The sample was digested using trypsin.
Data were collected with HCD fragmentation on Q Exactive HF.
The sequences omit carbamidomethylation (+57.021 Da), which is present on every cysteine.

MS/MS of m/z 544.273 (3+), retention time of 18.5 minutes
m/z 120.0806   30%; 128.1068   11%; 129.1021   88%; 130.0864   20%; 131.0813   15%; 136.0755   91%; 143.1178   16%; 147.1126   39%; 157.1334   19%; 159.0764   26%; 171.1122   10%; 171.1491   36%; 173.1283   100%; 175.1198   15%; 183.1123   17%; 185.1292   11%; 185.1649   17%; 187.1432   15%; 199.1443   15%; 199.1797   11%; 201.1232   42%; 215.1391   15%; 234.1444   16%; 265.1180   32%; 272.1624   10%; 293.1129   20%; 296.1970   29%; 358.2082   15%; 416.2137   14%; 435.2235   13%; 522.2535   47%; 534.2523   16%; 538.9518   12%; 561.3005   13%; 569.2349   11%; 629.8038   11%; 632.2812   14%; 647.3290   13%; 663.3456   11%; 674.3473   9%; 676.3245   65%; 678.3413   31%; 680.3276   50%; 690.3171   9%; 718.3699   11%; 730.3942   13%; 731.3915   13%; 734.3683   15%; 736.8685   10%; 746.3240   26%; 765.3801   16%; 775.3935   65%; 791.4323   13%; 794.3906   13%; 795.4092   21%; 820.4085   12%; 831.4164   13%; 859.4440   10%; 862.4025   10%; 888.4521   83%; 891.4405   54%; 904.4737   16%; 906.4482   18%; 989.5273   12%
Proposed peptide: TGITTNHDIGVSGGSSK
Assignment confidence: 99%
Explained intensity: 27%
Precursor neutral mass: 1629.797 Da
Residues the ladder does not order: T5-H7, G10-V11, G13-S15
Interpreted peaks:
- 129.1021: y1-H2O+
- 130.0864: y1-NH3+
- 131.0813: a2+
- 147.1126: y1+
- 159.0764: b2+
- 234.1444: y2+
- 272.1624: b3+
- 435.2235: y5+
- 522.2535: y6+
- 629.8038: y13++
- 678.3413: y8+
- 680.3276: y14++
- 736.8685: y15++
- 765.3801: y16++
- 791.4323: y9+
- 906.4482: y10+